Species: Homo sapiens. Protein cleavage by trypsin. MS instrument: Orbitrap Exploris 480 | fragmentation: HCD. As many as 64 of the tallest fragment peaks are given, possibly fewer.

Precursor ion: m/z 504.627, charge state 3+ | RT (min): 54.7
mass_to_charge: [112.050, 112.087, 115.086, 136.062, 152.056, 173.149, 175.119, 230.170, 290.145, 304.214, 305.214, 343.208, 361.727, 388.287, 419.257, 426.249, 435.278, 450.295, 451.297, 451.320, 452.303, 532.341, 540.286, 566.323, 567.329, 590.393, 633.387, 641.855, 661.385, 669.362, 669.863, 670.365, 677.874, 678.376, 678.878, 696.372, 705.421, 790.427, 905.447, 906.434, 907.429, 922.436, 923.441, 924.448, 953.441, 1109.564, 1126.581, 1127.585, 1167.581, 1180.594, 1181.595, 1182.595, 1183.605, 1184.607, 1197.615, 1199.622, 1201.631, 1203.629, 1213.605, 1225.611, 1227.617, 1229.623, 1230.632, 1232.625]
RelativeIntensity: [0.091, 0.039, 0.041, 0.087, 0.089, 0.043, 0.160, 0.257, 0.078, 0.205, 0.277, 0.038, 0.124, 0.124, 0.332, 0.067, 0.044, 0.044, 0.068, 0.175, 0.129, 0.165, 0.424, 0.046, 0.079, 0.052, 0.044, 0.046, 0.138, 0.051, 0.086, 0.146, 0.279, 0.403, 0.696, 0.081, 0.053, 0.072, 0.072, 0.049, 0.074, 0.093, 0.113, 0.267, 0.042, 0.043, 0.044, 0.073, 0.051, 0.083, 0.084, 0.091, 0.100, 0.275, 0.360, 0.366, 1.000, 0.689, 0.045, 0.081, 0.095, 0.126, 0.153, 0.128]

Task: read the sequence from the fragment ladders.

At charge 3+, a precursor m/z of 504.627 gives a neutral mass of 1510.859 Da.

b series, read from the N-terminus, starting from a proton (1.007):
b1 419.257: +418.250 = N with the terminal +304.21
b2 532.341: +113.084 = L/I
b3 661.385: +129.044 = E
b4 790.427: +129.042 = E
b5 905.447: +115.020 = D
Gap from the last b ion to MH+ - H2O: 588.41 = a gap that fits K(+304.21) + R (order open)

Partial sequence: [TMTpro]-NLEED[gap 588.41]. Leu and Ile weigh the same, so both are written L.

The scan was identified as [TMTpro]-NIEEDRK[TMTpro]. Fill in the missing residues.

RK[TMTpro] accounts for the 588.41 gap (calc. 588.403).
Whole peptide: calculated 1510.860 Da, measured 1510.859.

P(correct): 0.99
Fragment matches: 112.087 = immonium R-NH3, 304.214 = y2++, 305.214 = whole tag, 361.727 = y3++, 419.257 = b1, 426.249 = y4++, 451.320 = y1, 532.341 = b2, 590.393 = y2-NH3, 633.387 = a3, 661.385 = b3, 705.421 = y3-NH3, 790.427 = b4, 905.447 = b5